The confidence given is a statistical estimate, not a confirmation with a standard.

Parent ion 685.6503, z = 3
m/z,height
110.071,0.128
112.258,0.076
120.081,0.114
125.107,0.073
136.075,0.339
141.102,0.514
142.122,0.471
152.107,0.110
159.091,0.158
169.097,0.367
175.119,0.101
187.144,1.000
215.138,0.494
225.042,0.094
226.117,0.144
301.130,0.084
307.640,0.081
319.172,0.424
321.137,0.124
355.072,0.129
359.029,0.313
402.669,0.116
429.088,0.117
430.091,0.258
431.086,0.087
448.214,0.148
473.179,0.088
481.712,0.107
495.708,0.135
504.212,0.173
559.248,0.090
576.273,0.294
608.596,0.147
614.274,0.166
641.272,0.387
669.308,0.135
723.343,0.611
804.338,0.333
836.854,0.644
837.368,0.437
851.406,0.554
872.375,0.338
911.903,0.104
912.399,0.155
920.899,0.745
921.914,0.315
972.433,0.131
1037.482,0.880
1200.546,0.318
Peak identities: 175.119 is y1 | 319.172 is y3 | 448.214 is y4 | 576.273 is y5 | 723.343 is y6 | 851.406 is y7 | 1037.482 is y8 | 1200.546 is y9 | 669.308 is y10 2+ | 836.854 is y13 2+ | 872.375 is y14 2+ | 920.899 is y15 2+ | 614.274 is y15 3+ | 215.138 is b2 | 559.248 is y5-NH3 | 911.903 is y15-H2O 2+ | 912.399 is y15-NH3 2+ | 187.144 is a2 | 141.102 is internal PA-CO | 169.097 is internal PA | 226.117 is internal PAG | 301.130 is internal HY | 473.179 is internal GYDH | 504.212 is internal PAGYD | 641.272 is internal PAGYDH | 110.071 is Imm-H | 120.081 is Imm-F | 136.075 is Imm-Y | 159.091 is Imm-W
Top hit: LTPAGYDHYWQFQEGSR (0.99)
Mods: none; Elemental formula: C94H127N25O28; Theoretical neutral mass: 2053.9282 Da; Error: +0.4 ppm; Share of listed intensity explained: 73%; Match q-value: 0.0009; Residues the ladder does not order: L1-T2, G5-D7, G15-S16

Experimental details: The proteins packaged in purified particles of medusavirus, a large DNA virus from hot spring water that infects Acanthamoeba, were identified. A single shotgun proteomics run of the purified virions was acquired. The sample: organism: Medusavirus; material: purified virus particles; extract: whole virion proteins, tryptic digest; genome: AP018495. Digestion was done with trypsin. Note that the instrument was Q Exactive Plus.